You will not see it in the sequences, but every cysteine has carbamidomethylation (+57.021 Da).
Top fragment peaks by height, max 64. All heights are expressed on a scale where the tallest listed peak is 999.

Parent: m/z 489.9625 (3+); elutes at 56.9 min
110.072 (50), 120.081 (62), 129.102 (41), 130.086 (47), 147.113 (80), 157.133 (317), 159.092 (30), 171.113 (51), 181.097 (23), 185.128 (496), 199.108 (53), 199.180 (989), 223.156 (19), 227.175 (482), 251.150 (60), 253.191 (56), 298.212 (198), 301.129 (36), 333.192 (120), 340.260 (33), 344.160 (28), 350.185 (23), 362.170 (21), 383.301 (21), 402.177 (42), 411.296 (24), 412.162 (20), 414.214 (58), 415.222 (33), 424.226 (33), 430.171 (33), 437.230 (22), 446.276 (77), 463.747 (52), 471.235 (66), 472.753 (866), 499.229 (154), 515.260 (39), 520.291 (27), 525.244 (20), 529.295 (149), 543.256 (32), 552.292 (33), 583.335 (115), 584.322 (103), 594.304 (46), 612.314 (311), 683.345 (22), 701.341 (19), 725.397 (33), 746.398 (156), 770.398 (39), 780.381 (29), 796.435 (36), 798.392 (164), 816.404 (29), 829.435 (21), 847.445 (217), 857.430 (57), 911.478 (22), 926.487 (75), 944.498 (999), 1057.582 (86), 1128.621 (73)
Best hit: LLLALPTYHLWK
Estimated probability: 0.99
Modifications: none
Molecular formula: C74H114N16O15
Matched intensity: 90%
Protein's organism: Homo sapiens
Precursor neutral mass: 1466.866 Da
Fragment matches:
110.072 50 Imm-H
120.081 62 ?
129.102 41 y1-18
130.086 47 y1-17
147.113 80 y1
157.133 317 internal LA-28
159.092 30 Imm-W
171.113 51 internal PT-28
181.097 23 internal PT-18
185.128 496 internal LA
199.108 53 internal PT
199.180 989 a2
223.156 19 internal HL-28
227.175 482 b2
251.150 60 internal HL
253.191 56 ?
298.212 198 internal LLA
301.129 36 internal YH
333.192 120 y2
340.260 33 b3
344.160 28 internal PTY-18
350.185 23 ?
362.170 21 internal PTY
383.301 21 a4
402.177 42 internal TYH
411.296 24 b4
412.162 20 ?
414.214 58 internal YHL
415.222 33 y6-18(2+)
424.226 33 y6(2+)
430.171 33 ?
437.230 22 internal HLW
446.276 77 y3
463.747 52 y7-18(2+)
471.235 66 ?
472.753 866 y7(2+)
499.229 154 internal PTYH
515.260 39 internal TYHL
520.291 27 y8-18(2+)
525.244 20 ?
529.295 149 y8(2+)
543.256 32 ?
552.292 33 ?
583.335 115 y4
584.322 103 ?
594.304 46 ?
612.314 311 internal PTYHL
683.345 22 ?
701.341 19 ?
725.397 33 ?
746.398 156 y5
770.398 39 ?
780.381 29 ?
796.435 36 ?
798.392 164 internal PTYHLW
816.404 29 ?
829.435 21 y6-18
847.445 217 y6
857.430 57 ?
911.478 22 ?
926.487 75 y7-18
944.498 999 y7
1057.582 86 y8
1128.621 73 y9

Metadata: The sample was sourced from Homo sapiens. Peptides were fragmented with HCD.